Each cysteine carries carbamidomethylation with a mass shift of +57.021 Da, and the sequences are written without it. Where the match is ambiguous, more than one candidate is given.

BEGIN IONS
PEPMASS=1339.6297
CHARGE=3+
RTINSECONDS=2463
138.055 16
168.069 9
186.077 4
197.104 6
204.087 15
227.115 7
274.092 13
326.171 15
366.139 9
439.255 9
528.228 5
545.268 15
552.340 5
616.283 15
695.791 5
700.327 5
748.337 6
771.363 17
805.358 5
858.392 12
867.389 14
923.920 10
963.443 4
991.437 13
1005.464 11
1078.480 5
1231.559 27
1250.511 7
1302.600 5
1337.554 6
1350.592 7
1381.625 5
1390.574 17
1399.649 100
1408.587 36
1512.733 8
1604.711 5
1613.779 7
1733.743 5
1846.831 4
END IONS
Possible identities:
1) (+26)-LHDNQNGWSGDSAPVELILSDETLPAPEFSPEPESGR	likely, 65%
Precursor neutral mass: 4015.867 Da
Peaks accounted for: 326.171 = int PVE, 439.255 = int PVEL, 545.268 = y5, 552.340 = int PVELI, 616.283 = y11^2, 695.791 = b13-18^2, 700.327 = y13^2, 748.337 = b6, 771.363 = y7, 805.358 = b7, 858.392 = y8, 923.920 = b17^2, 963.443 = a8, 991.437 = b8, 1005.464 = y9, 1078.480 = b9, 1231.559 = y11, 1250.511 = b11, 1302.600 = y12, 1337.554 = b12, 1390.574 = b13-18, 1399.649 = y13, 1408.587 = b13, 1512.733 = y14, 1604.711 = b15, 1613.779 = y15, 1733.743 = b16, 1846.831 = b17

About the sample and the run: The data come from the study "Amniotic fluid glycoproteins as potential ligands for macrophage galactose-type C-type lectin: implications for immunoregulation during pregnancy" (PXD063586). The sample was obtained from Homo sapiens. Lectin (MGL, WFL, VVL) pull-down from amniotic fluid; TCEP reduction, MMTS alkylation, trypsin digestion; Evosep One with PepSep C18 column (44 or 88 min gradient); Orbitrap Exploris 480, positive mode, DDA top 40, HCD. Experimental condition: material: amniotic fluid. enzyme=trypsin. The spectra were recorded on Orbitrap Exploris 480.